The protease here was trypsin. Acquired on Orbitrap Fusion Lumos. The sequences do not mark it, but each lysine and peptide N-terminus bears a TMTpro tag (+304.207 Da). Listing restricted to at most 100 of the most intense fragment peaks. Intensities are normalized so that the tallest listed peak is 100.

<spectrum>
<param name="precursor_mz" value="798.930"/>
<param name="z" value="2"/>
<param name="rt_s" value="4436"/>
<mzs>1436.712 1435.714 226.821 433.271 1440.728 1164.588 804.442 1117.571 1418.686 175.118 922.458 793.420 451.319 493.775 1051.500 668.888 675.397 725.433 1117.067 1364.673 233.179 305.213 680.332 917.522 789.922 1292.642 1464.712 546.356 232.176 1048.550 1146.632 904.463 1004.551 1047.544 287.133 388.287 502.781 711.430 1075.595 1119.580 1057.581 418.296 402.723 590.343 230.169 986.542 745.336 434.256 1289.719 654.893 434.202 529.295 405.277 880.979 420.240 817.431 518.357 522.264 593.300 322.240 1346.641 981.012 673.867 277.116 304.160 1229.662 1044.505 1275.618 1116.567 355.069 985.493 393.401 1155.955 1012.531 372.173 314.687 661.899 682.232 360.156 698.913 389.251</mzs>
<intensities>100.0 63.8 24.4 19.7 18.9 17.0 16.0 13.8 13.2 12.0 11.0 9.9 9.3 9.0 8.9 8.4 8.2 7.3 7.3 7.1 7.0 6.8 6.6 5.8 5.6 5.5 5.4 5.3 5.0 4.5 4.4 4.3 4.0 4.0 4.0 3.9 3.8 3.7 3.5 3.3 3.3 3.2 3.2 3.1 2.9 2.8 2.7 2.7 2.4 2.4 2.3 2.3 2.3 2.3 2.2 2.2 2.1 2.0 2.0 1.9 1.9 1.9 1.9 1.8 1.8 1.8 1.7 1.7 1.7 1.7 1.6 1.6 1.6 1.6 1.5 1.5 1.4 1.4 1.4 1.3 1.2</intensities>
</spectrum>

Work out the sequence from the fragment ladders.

The precursor, m/z 798.930 with charge state 2+, has neutral mass 1595.845 Da.

y series (read from the C-terminus; start 19.018, water plus a proton):
y1 175.118: +156.100 = R
y2 304.160: +129.042 = E
y4 522.264: +218.104 = a gap that fits A + F (order open)
y5 593.300: +71.036 = A
y6 680.332: +87.032 = S
y7 793.420: +113.088 = L/I
y8 922.458: +129.038 = E
y9 1051.500: +129.042 = E
y10 1164.588: +113.088 = L/I
Beyond the last y ion, up to the whole peptide (MH+): 432.26 = Q with the terminal +304.21

The b series goes from the N-terminus, and its starting value is a proton (1.007):
b1 433.271: +432.264 = Q with the terminal +304.21
b2 546.356: +113.085 = L/I
b3 675.397: +129.041 = E
b4 804.442: +129.045 = E
b5 917.522: +113.080 = L/I
b6 1004.551: +87.029 = S
b7 1075.595: +71.044 = A
b8 1146.632: +71.037 = A
MH+ less water exceeds the last b ion by 432.21, corresponding to unidentified residues

Across the two ladders, b 1146.632 to the complement of y 304.160: 147.07 = F

Spectrum assigned to QIEEISAAFER (calc. 1595.848 Da). The masses do not tell L from I, so that choice is not read from the ladders.

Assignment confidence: very strong, 99%
What each peak is:
175.12 → y1
304.16 → y2
522.26 → y4
593.30 → y5
680.33 → y6
793.42 → y7
922.46 → y8
1051.50 → y9
1164.59 → y10
433.27 → b1
546.36 → b2
675.40 → b3
804.44 → b4
917.52 → b5
1004.55 → b6
1075.60 → b7
1146.63 → b8
287.13 → y2-NH3
434.20 → y3-NH3
986.54 → b6-H2O
1057.58 → b7-H2O
405.28 → a1
518.36 → a2
789.92 → prec-H2O^2
372.17 → internal IEE
305.21 → whole tag